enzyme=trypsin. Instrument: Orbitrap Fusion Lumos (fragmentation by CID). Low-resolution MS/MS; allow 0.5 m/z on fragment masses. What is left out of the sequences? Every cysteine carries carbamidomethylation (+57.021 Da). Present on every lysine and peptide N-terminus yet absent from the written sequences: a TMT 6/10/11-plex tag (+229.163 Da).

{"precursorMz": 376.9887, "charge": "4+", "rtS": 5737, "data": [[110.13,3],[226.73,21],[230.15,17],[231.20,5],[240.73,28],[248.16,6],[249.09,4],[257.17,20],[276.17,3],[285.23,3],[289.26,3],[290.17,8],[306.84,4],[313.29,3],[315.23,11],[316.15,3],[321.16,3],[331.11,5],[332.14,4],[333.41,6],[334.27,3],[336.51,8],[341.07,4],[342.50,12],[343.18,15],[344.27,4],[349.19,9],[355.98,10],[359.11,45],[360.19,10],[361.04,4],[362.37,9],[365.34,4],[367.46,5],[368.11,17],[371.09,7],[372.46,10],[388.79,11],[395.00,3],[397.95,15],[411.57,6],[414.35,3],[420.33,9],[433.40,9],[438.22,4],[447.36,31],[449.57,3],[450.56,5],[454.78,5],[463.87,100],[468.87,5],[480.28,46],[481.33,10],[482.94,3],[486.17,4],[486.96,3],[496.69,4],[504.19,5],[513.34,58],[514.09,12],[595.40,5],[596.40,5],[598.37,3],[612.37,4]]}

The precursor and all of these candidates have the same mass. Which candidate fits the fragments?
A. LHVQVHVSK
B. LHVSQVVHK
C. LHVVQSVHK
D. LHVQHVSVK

Option: B; peptide: LHVSQVVHK.

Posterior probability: 0.99
Peak identities: imm H 110.13, b2++ 240.73, y2++ 257.17, a1+ 315.23, b1+ 343.18, prec-H2O++++ 372.46, b5++ 397.95, y5++ 420.33, b6++ 447.36, y6++ 463.87, b2+ 480.28, b2+ isotope 481.33, y2+ 513.34, y3+ 612.37